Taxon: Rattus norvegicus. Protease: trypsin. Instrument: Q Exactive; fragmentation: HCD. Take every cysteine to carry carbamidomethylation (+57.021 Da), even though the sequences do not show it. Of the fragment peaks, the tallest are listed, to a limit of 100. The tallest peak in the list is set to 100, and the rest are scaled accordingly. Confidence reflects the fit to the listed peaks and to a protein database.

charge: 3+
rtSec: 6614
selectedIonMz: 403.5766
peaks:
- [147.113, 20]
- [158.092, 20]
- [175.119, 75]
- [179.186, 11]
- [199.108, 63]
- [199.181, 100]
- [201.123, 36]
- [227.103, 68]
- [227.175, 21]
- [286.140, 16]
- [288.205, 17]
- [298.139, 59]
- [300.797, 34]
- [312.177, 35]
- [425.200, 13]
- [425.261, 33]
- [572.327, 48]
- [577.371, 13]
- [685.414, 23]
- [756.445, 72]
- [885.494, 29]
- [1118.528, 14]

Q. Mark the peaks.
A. 158.092: y1-NH3, 175.119: y1, 199.108: int(PE-CO), 199.181: a2, 227.103: int(PE), 227.175: b2, 298.139: int(PEA), 312.177: y2, 425.261: y3, 572.327: y4, 685.414: y5, 756.445: y6, 885.494: y7

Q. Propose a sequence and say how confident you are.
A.
1) LLPEAIFLHR (confidence 0.99)

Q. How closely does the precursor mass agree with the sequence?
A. Theoretical m/z = 403.5765, thus error = +0.2 ppm.

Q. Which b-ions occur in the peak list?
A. b2.

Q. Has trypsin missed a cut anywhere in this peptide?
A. Missed sites: 0.